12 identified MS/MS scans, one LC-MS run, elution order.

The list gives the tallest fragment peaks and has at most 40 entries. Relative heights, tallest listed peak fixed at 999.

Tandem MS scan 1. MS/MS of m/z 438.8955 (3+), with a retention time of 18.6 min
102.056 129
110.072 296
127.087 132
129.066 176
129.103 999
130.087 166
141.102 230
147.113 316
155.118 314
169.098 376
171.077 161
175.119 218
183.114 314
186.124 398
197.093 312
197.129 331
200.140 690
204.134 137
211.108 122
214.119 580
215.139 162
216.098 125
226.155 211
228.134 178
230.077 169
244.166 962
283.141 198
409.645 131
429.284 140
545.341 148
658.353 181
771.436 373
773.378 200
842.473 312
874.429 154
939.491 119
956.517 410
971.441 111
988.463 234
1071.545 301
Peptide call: VNINTDDNGKPK, probability 99%
Peaks accounted for: 129.10 -> y1-H2O | 244.17 -> y2 | 214.12 -> b2 | 186.12 -> a2 | 147.11 -> y1 | 197.09 -> b2-NH3 | 988.46 -> y9 | 226.16 -> y2-H2O | 773.38 -> y7 | 658.35 -> y6 | 130.09 -> y1-NH3 | 874.43 -> y8 | 429.28 -> y4 | 971.44 -> y9-NH3

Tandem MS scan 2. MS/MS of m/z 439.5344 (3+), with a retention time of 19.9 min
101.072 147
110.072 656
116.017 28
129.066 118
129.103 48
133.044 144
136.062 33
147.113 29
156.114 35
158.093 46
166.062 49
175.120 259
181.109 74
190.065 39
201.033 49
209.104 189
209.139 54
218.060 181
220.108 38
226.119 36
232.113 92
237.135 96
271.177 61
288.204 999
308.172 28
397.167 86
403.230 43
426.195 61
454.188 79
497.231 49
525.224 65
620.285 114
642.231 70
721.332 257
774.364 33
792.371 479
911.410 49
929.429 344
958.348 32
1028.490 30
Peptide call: AGC[Carbamidomethyl]VHATGC[Carbamidomethyl]DIR, probability 99%
Peaks accounted for: 288.20 -> y2 | 110.07 -> imm(H) | 792.37 -> y7 | 929.43 -> y8 | 175.12 -> y1 | 721.33 -> y6 | 209.10 -> int. HA | 218.06 -> int. GC[Carbamidomethyl] | 101.07 -> a2 | 133.04 -> imm(C(cam)) | 129.07 -> b2 | 620.29 -> y5 | 237.14 -> int. VH | 397.17 -> int. C[Carbamidomethyl]VH | 454.19 -> int. GC[Carbamidomethyl]VH | 181.11 -> int. HA-CO | 525.22 -> b5 | 271.18 -> y2-NH3 | 209.14 -> int. VH-CO | 497.23 -> a5 | 911.41 -> y8-H2O | 158.09 -> y1-NH3 | 403.23 -> y3 | 190.07 -> int. GC[Carbamidomethyl]-CO | 774.36 -> y7-H2O | 1028.49 -> y9 | 308.17 -> int. VHA

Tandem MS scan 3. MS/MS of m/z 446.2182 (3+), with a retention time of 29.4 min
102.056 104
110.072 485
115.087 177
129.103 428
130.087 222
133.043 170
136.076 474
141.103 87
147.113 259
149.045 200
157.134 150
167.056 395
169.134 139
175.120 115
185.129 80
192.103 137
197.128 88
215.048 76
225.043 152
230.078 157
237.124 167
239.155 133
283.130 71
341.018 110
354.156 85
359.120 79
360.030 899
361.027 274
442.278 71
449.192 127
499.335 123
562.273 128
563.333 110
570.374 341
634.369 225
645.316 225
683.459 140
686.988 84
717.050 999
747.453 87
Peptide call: AC[Carbamidomethyl]NDELAM[Oxidation]LRK, probability 90%
Peaks accounted for: 129.10 -> y1-H2O | 570.37 -> y5-CH4SO | 147.11 -> y1 | 634.37 -> y5 | 130.09 -> y1-NH3 | 133.04 -> imm(C(cam)) | 683.46 -> y6-CH4SO | 499.34 -> y4-CH4SO | 563.33 -> y4 | 102.06 -> imm(E) | 747.45 -> y6

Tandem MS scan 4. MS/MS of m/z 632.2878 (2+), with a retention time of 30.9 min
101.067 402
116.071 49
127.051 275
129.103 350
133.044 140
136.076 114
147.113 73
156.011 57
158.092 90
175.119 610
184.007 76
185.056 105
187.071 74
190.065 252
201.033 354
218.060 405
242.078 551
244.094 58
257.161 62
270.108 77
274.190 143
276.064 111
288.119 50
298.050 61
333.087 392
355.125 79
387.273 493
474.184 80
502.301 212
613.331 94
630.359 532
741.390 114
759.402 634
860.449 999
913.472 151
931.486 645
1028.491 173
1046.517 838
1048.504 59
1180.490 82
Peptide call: GC[Carbamidomethyl]DATEQDLVR, probability 99%
Peaks accounted for: 860.45 -> y7 | 1046.52 -> y9 | 931.49 -> y8 | 759.40 -> y6 | 175.12 -> y1 | 630.36 -> y5 | 387.27 -> y3 | 218.06 -> b2 | 333.09 -> b3 | 190.07 -> a2 | 502.30 -> y4 | 913.47 -> y8-H2O | 274.19 -> y2 | 133.04 -> imm(C(cam)) | 741.39 -> y6-H2O | 276.06 -> int. C[Carbamidomethyl]D | 613.33 -> y5-NH3 | 158.09 -> y1-NH3 | 474.18 -> int. TEQD | 270.11 -> int. DAT-H2O | 187.07 -> int. DA | 257.16 -> y2-NH3 | 244.09 -> int. QD | 288.12 -> int. DAT

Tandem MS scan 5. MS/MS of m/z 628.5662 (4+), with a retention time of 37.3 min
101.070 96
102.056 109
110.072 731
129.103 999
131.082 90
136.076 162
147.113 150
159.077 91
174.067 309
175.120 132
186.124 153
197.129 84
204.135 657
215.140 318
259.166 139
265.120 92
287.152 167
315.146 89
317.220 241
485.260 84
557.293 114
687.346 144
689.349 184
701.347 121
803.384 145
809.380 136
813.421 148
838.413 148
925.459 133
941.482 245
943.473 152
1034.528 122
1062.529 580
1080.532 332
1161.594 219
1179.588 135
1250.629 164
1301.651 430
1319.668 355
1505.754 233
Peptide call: EIKGSEEVAHVASVSANNDQEIGK, probability 90%
Peaks accounted for: 129.10 -> y1-H2O | 110.07 -> imm(H) | 204.14 -> y2 | 1062.53 -> b10-H2O | 1319.67 -> b13-H2O | 1080.53 -> b10 | 215.14 -> a2 | 317.22 -> y3 | 1505.75 -> b15-H2O | 1161.59 -> b11-H2O | 689.35 -> y6 | 1250.63 -> b12 | 186.12 -> y2-H2O | 943.47 -> b9 | 147.11 -> y1 | 803.38 -> y7 | 1179.59 -> b11 | 925.46 -> b9-H2O | 557.29 -> y5-NH3 | 102.06 -> a1 | 101.07 -> imm(Q) | 159.08 -> int. AS | 131.08 -> int. AS-CO

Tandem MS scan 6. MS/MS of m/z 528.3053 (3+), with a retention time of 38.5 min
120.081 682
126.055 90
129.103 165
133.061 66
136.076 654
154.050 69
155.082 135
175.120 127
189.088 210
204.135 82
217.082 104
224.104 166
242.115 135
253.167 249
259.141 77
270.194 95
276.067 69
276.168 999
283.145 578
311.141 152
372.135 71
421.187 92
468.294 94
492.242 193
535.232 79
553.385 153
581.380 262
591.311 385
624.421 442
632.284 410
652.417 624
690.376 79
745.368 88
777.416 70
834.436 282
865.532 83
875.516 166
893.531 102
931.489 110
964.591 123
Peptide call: IRPTLAPGSVVTDTR, probability 99%
Peaks accounted for: 276.17 -> y2 | 652.42 -> b6 | 624.42 -> a6 | 591.31 -> y5 | 834.44 -> y8 | 581.38 -> b5 | 253.17 -> b2-NH3 | 189.09 -> int. TD-CO | 492.24 -> y4 | 224.10 -> int. PGS-H2O | 875.52 -> b9-H2O | 553.39 -> a5 | 242.12 -> int. PGS | 155.08 -> int. PG | 175.12 -> y1 | 931.49 -> y9 | 217.08 -> int. TD | 893.53 -> b9 | 270.19 -> b2 | 468.29 -> b4 | 865.53 -> a9 | 690.38 -> y6 | 259.14 -> y2-NH3 | 777.42 -> y7

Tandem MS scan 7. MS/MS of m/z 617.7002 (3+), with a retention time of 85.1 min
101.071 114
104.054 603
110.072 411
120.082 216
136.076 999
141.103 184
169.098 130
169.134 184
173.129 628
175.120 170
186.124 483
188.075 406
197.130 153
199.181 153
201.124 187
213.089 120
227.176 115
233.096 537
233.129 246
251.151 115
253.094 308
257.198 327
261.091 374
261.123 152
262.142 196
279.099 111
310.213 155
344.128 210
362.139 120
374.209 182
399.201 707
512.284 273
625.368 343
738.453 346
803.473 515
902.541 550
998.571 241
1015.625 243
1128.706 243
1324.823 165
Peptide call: NVQNAPVLIVSTVVNKR, probability 90%
Peaks accounted for: 902.54 -> y8 | 803.47 -> y7 | 186.12 -> a2 | 1015.63 -> y9 | 1128.71 -> y10 | 175.12 -> y1 | 1324.82 -> y12 | 101.07 -> imm(Q)
Apparently also in the isolation window: METVYDNPYILIHDK (3+), giving 261.09 -> b2 | 262.14 -> y2 | 362.14 -> b3 | 399.20 -> y3 | 512.28 -> y4 | 625.37 -> y5 | 738.45 -> y6 | 998.57 -> y8

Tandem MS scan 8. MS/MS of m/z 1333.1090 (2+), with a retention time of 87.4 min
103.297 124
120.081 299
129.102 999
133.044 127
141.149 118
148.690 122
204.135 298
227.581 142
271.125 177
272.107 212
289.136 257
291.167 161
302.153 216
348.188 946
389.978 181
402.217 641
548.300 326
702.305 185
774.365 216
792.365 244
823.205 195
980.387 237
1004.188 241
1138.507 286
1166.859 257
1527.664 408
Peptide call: C[Carbamidomethyl]KIEGSGVC[Carbamidomethyl]FPGFFTGEEDTVGSGK, probability 90%
Peaks accounted for: 129.10 -> y1-H2O | 348.19 -> y4 | 402.22 -> b3 | 548.30 -> y6 | 120.08 -> imm(F) | 204.14 -> y2 | 1138.51 -> b10 | 289.14 -> b2 | 792.37 -> y8 | 302.15 -> int. FPG | 774.37 -> y8-H2O | 272.11 -> b2-NH3 | 271.13 -> b2-H2O | 291.17 -> y3 | 133.04 -> a1

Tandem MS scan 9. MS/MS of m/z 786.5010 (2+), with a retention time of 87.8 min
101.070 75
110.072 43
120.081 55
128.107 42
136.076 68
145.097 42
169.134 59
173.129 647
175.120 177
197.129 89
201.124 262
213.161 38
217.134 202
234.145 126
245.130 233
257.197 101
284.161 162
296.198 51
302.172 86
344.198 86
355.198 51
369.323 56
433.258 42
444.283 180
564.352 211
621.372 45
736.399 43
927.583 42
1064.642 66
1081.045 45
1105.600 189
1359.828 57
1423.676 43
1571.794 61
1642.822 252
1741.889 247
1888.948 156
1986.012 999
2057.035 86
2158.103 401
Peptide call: VLPVVHIATVVPISK, probability 90%
Peaks accounted for: 444.28 -> y4 | 234.15 -> y2 | 1064.64 -> y10 | 1359.83 -> y13 | 110.07 -> imm(H) | 927.58 -> y9 | 213.16 -> b2

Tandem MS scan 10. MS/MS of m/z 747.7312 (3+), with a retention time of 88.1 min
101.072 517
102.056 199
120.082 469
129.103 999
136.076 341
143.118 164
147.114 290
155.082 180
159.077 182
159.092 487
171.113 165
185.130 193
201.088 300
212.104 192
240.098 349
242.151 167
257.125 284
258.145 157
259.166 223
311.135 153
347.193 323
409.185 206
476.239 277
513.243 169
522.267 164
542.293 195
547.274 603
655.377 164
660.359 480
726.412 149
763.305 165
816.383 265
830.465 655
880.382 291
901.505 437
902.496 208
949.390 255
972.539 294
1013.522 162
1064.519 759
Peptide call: IKQDGIASAEQQAAGIIAEAEK, probability 99%
Peaks accounted for: 129.10 -> y1-H2O | 830.47 -> y8 | 547.27 -> y5 | 101.07 -> imm(Q) | 660.36 -> y6 | 901.51 -> y9 | 347.19 -> y3 | 972.54 -> y10 | 147.11 -> y1 | 476.24 -> y4 | 102.06 -> imm(E) | 542.29 -> b5 | 242.15 -> int. GIA | 655.38 -> b6 | 1013.52 -> b10 | 258.15 -> y2-H2O | 726.41 -> b7

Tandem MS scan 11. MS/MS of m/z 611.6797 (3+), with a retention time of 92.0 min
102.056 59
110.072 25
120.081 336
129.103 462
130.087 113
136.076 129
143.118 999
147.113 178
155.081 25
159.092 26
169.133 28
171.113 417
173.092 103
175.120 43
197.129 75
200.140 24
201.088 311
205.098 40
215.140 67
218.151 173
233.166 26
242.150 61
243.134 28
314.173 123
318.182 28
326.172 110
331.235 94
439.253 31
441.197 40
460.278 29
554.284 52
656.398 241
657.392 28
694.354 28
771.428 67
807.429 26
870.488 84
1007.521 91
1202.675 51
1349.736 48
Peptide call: AVAELFGFKVDPVELAK, probability 99%
Peaks accounted for: 143.12 -> a2 | 129.10 -> y1-H2O | 171.11 -> b2 | 120.08 -> imm(F) | 201.09 -> int. AE | 656.40 -> y6 | 147.11 -> y1 | 218.15 -> y2 | 314.17 -> int. AEL | 130.09 -> y1-NH3 | 326.17 -> int. PVE | 173.09 -> int. AE-CO | 331.24 -> y3 | 870.49 -> y8 | 197.13 -> int. PV | 771.43 -> y7 | 215.14 -> int. EL-CO | 242.15 -> b3 | 102.06 -> imm(E) | 1202.68 -> y11 | 205.10 -> int. FG | 441.20 -> int. DPVE | 439.25 -> int. PVEL | 460.28 -> y4 | 243.13 -> int. EL | 318.18 -> int. LFG | 169.13 -> int. PV-CO | 200.14 -> y2-H2O

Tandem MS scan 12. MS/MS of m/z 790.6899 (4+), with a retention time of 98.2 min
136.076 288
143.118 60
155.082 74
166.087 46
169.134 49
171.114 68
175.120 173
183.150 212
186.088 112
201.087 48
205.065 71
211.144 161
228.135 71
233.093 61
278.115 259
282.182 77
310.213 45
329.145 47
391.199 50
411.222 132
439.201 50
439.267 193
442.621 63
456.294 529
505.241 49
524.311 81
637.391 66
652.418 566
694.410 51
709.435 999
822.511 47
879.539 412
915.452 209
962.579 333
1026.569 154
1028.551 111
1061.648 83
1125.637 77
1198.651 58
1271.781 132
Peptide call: YNLNPIAEIIGIGQGGVDPLVM[Oxidation]GLGPVPAIR, probability 90%
Peaks accounted for: 709.44 -> y7 | 652.42 -> y6 | 456.29 -> y4 | 879.54 -> y9 | 962.58 -> y10-CH4SO | 136.08 -> imm(Y) | 278.12 -> b2 | 183.15 -> int. PI-CO | 915.45 -> b8 | 439.27 -> y4-NH3 | 175.12 -> y1 | 211.14 -> int. PI | 1026.57 -> y10 | 411.22 -> int. PIAE | 1271.78 -> y13-CH4SO | 186.09 -> int. GQ | 1028.55 -> b9 | 1061.65 -> y11-CH4SO | 524.31 -> int. PIAEI | 1125.64 -> y11 | 282.18 -> int. PIA | 155.08 -> int. GP | 205.07 -> int. M[Oxidation]G | 228.14 -> int. NL | 171.11 -> int. IG | 637.39 -> int. PIAEII | 143.12 -> int. IG-CO | 1198.65 -> b11 | 391.20 -> b3 | 505.24 -> b4 | 201.09 -> int. AE | 329.15 -> int. GGVD | 822.51 -> y8 | 310.21 -> int. PLV

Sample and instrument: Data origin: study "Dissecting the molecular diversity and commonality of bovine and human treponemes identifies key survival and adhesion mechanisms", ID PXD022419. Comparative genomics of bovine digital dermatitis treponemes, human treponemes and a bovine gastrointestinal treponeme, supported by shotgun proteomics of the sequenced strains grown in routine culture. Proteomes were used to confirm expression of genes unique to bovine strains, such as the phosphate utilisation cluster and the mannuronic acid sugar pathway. Sample conditions: organism: Treponema sp. T19; material: cell pellet. Peptides were generated by digestion with trypsin. The spectra were recorded on Q Exactive.